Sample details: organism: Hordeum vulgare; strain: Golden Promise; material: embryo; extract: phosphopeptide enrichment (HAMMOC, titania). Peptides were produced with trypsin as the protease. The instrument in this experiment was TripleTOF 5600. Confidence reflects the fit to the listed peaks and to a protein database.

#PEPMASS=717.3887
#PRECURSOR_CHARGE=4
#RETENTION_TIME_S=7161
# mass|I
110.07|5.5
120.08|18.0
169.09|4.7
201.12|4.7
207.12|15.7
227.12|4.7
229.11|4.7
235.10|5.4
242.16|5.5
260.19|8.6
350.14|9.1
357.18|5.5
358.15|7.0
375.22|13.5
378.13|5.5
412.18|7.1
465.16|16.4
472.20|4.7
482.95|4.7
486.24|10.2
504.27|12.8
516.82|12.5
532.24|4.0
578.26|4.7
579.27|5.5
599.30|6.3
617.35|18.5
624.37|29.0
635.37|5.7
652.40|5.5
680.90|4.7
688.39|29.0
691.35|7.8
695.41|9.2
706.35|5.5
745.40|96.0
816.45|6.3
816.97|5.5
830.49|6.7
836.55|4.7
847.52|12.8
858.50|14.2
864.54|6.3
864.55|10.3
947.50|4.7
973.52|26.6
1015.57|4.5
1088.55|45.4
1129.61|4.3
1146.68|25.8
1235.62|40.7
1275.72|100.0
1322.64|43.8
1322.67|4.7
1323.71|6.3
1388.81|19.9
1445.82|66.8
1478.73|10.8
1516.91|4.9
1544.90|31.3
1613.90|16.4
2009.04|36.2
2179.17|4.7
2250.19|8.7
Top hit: RIRPEVIPANEIGVSFDDIGALEDIK
Estimated probability: 0.99
PTMs: none
Chemical formula: C127H208N34O41
Calculated monoisotopic mass: 2865.5236 Da
Precursor error: +0.7 ppm
Explained intensity: 79%
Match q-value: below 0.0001
Observed mass: 2865.526 Da
Ion assignments: [(120.08, "imm. F"), (260.19, "y(2)"), (357.18, "int(NEI)"), (375.22, "y(3)"), (378.13, "int(FDD)"), (412.18, "int(PANE)"), (465.16, "int(SFDD)"), (504.27, "y(4)"), (516.82, "b(9)^2"), (617.35, "y(5)"), (635.37, "b(5)-NH3"), (652.40, "b(5)"), (688.39, "y(6)"), (745.40, "y(7)"), (816.45, "b(15)^2"), (836.55, "a(7)"), (847.52, "b(7)-NH3"), (858.50, "y(8)"), (864.54, "b(7)"), (947.50, "b(17)^2"), (973.52, "y(9)"), (1088.55, "y(10)"), (1146.68, "b(10)"), (1235.62, "y(11)"), (1275.72, "b(11)"), (1322.64, "y(12)"), (1388.81, "b(12)"), (1445.82, "b(13)"), (1478.73, "y(14)"), (1544.90, "b(14)"), (1613.90, "b(15)-H2O"), (2009.04, "b(18)"), (2179.17, "b(20)"), (2250.19, "b(21)")]